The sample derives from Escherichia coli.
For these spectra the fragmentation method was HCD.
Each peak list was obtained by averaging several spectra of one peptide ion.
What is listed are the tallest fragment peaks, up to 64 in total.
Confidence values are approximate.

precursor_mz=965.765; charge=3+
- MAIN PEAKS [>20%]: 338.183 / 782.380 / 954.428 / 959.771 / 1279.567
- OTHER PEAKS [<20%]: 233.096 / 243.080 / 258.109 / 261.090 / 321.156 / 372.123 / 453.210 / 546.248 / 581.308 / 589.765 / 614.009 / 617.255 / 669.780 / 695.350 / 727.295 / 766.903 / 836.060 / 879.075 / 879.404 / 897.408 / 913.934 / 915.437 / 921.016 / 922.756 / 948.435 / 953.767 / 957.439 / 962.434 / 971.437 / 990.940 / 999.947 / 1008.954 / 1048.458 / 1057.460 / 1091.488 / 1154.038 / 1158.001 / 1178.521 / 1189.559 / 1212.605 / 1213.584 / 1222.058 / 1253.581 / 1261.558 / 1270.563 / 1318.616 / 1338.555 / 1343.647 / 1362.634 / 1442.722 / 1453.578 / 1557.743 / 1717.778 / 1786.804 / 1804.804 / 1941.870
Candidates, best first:
* EMEQAGLRPSLMVDC(+57.02)SHGN(+0.98)SNKDYR (confidence 99%)
Modifications: carbamidomethylation on C15 and deamidation on N19; Chemical formula: C117H187N37O43S3; Calculated monoisotopic mass: 2894.2746 Da; Intensity explained: 86%; Source protein: Phospho-2-dehydro-3-deoxyheptonate aldolase, Tyr-sensitive (aroF, P00888); Protein positions: 253-277
Ions assigned: a2 (233.096), b2-H2O (243.080), int(EQ) (258.109), b2 (261.090), y2-NH3 (321.156), y2 (338.183), b3-H2O (372.123), y3 (453.210), y9 2+ (546.248), y4 (581.308), y10 2+ (589.765), y11 2+ (669.780), y5 (695.350), y12 2+ (727.295), y6 (782.380), y22 3+ (836.060), y23 3+ (879.075), y7-H2O (879.404), y7 (897.408), b8 (915.437), y24 3+ (922.756), y8 (954.428), precursor-H2O 3+ (959.771), b17-H2O 2+ (962.434), b17 2+ (971.437), y17 2+ (990.940), b18 2+ (999.947), b19-H2O 2+ (1048.458), b19 2+ (1057.460), y9 (1091.488), y20 2+ (1154.038), b21 2+ (1158.001), y10 (1178.521), y21 2+ (1189.559), b11 (1212.605), b22 2+ (1222.058), y22 2+ (1253.581), b23-H2O 2+ (1270.563), b23 2+ (1279.567), y11 (1338.555), b12 (1343.647), b13 (1442.722), y12 (1453.578), b14 (1557.743), b15 (1717.778), b16-H2O (1786.804), b16 (1804.804), b17 (1941.870)